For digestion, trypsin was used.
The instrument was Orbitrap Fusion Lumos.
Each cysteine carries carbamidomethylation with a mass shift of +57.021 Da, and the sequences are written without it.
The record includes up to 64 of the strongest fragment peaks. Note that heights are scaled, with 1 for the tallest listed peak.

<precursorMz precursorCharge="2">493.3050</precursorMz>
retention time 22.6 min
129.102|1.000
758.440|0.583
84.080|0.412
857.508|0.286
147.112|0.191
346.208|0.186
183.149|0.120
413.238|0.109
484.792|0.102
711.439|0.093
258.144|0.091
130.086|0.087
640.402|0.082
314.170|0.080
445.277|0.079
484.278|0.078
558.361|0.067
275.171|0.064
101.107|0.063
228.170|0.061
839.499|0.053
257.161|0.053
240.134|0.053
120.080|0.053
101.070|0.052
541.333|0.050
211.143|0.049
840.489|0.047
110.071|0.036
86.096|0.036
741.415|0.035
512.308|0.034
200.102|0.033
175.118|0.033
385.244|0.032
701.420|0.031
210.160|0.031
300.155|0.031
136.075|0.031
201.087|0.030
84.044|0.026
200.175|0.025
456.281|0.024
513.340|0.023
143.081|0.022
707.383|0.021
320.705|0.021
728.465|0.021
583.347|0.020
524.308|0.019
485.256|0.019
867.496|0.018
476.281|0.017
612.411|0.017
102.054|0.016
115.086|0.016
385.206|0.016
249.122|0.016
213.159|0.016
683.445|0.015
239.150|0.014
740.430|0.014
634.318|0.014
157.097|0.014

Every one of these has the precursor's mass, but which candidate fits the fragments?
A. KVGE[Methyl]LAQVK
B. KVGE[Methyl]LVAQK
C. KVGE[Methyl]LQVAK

Answer: B

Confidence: highly likely, 90%
Labelled peaks: [(129.102, "y1-H2O"), (758.440, "y7"), (84.080, "imm(K-NH3)"), (857.508, "y8"), (147.112, "y1"), (346.208, "y3"), (413.238, "internal-VGE[Methyl]L"), (484.792, "parent-NH3^2"), (711.439, "b7"), (258.144, "y2-NH3"), (130.086, "y1-NH3"), (640.402, "b6"), (314.170, "internal-GE[Methyl]L"), (445.277, "y4"), (558.361, "y5"), (275.171, "y2"), (101.107, "a1"), (228.170, "b2"), (839.499, "b8"), (257.161, "y2-H2O"), (101.070, "imm(Q)"), (541.333, "b5"), (211.143, "b2-NH3"), (840.489, "y8-NH3"), (86.096, "imm(L/I)"), (741.415, "y7-NH3"), (200.102, "internal-AQ"), (701.420, "y6"), (210.160, "b2-H2O"), (300.155, "internal-VGE[Methyl]"), (201.087, "internal-GE[Methyl]"), (84.044, "imm(Q-NH3)"), (200.175, "a2"), (513.340, "a5"), (320.705, "b6^2"), (524.308, "b5-NH3"), (612.411, "a6"), (213.159, "internal-LV"), (683.445, "a7"), (740.430, "y7-H2O"), (157.097, "internal-VG")]